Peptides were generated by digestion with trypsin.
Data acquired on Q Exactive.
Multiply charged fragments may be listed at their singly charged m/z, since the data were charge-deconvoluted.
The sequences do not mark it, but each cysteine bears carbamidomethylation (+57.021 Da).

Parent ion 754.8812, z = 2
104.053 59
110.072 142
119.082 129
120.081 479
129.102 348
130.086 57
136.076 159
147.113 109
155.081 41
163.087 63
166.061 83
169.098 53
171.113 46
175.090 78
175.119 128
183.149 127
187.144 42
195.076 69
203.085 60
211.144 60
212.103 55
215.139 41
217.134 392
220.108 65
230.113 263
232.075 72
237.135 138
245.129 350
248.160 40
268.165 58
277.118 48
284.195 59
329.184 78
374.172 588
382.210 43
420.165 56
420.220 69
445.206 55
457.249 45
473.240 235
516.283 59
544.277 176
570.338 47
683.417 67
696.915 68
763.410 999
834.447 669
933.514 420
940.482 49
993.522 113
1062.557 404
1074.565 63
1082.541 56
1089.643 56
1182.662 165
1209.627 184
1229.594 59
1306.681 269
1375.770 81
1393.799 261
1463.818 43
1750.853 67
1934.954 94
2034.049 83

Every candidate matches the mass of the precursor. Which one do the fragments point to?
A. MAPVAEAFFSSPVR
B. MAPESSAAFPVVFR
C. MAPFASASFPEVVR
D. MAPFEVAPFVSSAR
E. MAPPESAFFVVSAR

D, sequence MAPFEVAPFVSSAR.

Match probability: 99%
Ions assigned: 175.119: y1, 420.220: y4, 763.410: y7, 382.210: y7^2+, 834.447: y8, 933.514: y9, 1062.557: y10, 1209.627: y11, 1306.681: y12, 203.085: b2, 175.090: a2, 169.098: int AP, 171.113: int VA, 217.134: int PF-CO, 245.129: int PF, 268.165: int VAP, 277.118: int FE, 374.172: int PFE, 445.206: int APFE, 473.240: int PFEV, 544.277: int PFEVA, 104.053: M immonium, 120.081: F immonium